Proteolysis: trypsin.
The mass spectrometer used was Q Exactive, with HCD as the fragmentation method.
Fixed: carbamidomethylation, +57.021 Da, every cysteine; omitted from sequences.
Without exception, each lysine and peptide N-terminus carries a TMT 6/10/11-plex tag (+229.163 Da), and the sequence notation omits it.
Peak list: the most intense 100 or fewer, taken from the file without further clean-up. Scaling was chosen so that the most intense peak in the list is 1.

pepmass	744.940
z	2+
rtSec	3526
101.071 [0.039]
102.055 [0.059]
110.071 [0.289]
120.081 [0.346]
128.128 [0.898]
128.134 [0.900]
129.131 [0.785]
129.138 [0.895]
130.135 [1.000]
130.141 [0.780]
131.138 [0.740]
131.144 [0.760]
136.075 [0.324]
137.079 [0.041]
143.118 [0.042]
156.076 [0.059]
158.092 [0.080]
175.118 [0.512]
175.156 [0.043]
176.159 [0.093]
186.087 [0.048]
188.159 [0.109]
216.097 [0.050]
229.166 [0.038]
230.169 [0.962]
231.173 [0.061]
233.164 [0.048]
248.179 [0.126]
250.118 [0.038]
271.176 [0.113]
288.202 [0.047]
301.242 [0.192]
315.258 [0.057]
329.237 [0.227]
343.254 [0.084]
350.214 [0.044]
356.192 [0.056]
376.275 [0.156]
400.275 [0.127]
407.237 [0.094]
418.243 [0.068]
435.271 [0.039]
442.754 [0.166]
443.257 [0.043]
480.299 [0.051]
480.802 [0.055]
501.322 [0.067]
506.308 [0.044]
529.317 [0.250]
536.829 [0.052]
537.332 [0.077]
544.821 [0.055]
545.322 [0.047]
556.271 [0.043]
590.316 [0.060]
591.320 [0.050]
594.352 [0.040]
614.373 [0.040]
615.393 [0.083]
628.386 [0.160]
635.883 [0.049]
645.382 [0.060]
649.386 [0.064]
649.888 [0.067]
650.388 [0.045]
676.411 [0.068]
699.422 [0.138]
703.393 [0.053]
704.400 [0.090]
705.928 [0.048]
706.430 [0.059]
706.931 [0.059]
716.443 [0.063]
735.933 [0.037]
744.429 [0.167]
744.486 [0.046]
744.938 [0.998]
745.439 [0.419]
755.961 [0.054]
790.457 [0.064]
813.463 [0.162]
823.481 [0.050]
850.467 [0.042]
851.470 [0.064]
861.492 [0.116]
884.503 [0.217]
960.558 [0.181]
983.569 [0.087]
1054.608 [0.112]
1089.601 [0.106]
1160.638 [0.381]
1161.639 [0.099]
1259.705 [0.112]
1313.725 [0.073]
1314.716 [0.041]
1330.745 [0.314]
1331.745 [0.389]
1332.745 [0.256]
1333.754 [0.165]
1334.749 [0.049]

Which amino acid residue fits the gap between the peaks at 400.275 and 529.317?
The separation is 129.042, consistent with glutamate (E) at residue mass 129.043.

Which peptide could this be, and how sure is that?
VAEVANAVAFIR (confidence 99%)

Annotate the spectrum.
immonium E (102.055); immonium F (120.081); tag reporter (128.128); tag reporter (128.134); tag reporter (129.131); tag reporter (129.138); tag reporter (130.135); tag reporter (130.141); tag reporter (131.138); tag reporter (131.144); y1-NH3 (158.092); y1 (175.118); int AN (186.087); intact tag (230.169); intact tag isotope (231.173); y2-NH3 (271.176); y2 (288.202); a1 (301.242); b1 (329.237); int VANA (356.192); b2 (400.275); y3-NH3 (418.243); y3 (435.271); a3 (501.322); y4 (506.308); b3 (529.317); b4 (628.386); y6 (676.411); b5 (699.422); parent-H2O^2+ (735.933); parent^2+ (744.938); parent^2+ isotope (745.439); y7 (790.457); b6 (813.463); y8 (861.492); b7 (884.503); y9 (960.558); b8 (983.569); b9 (1054.608); y10 (1089.601); y11 (1160.638); y11 isotope (1161.639)

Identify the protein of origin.
ATP-binding cassette sub-family B member 10, mitochondrial (ABCB10, Q9NRK6), residues 606 to 617.

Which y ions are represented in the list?
y1, y2, y3, y4, y6, y7, y8, y9, y10 and y11.